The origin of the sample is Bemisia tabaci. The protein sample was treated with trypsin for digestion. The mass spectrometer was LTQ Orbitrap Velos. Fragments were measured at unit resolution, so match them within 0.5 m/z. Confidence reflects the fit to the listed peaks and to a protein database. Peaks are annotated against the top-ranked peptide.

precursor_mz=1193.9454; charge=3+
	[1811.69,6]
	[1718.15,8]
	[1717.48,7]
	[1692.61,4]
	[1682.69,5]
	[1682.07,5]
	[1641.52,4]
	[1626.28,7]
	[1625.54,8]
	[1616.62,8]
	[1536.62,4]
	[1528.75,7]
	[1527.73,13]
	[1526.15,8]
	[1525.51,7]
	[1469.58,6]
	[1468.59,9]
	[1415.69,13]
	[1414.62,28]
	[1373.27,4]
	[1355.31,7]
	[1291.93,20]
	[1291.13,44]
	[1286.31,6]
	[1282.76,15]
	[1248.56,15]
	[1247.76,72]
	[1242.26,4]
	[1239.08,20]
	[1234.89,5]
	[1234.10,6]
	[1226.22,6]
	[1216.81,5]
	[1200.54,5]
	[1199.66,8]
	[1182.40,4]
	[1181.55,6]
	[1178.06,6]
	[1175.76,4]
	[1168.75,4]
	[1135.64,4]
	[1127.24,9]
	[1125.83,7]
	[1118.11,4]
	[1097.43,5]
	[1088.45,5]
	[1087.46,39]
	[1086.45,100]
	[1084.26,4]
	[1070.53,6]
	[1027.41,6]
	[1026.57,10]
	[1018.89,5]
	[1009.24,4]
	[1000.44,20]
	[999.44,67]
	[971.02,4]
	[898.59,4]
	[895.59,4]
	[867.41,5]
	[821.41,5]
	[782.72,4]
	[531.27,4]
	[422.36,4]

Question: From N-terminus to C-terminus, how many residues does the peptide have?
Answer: It has 31 residues.

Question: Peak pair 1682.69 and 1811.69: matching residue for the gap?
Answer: Delta = 129.00; match: glutamate (E) (residue mass 129.04).

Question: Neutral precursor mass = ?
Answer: 3578.814 Da = 3 × (m/z − 1.00728).

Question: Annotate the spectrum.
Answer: y5 (531.27), y9 (999.44), y10 (1086.45), y11 (1199.66), y13 (1414.62), y14 (1527.73), y21 2+ (1178.06), y22 2+ (1242.26), b9 (1097.43), b14 (1682.69), b15 (1811.69), b17 2+ (1026.57), b19 2+ (1127.24), b21 2+ (1247.76), b22 2+ (1291.13), b30 2+ (1717.48), y11-H2O (1181.55), b22-NH3 2+ (1282.76), b21-NH3 2+ or b21-H2O 2+ (1239.08), b12 or b25 2+ (1468.59), y9 13C (1000.44), y10 13C (1087.46), y11-H2O 13C (1182.40), y11 13C (1200.54), y13 13C (1415.69), y14 13C (1528.75)

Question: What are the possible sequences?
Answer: LYGKDLDEYEELDVEQLLSQLSPEEISILAK
ID confidence: 0.99
Lower-ranked matches: none close

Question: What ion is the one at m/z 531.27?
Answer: The ion observed at m/z 531.27 is y5. It represents the last 5 residues (SILAK), charge 1+.

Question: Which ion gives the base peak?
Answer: You are looking at y10 at m/z 1086.45, which corresponds to the last 10 residues (SPEEISILAK), charge 1+.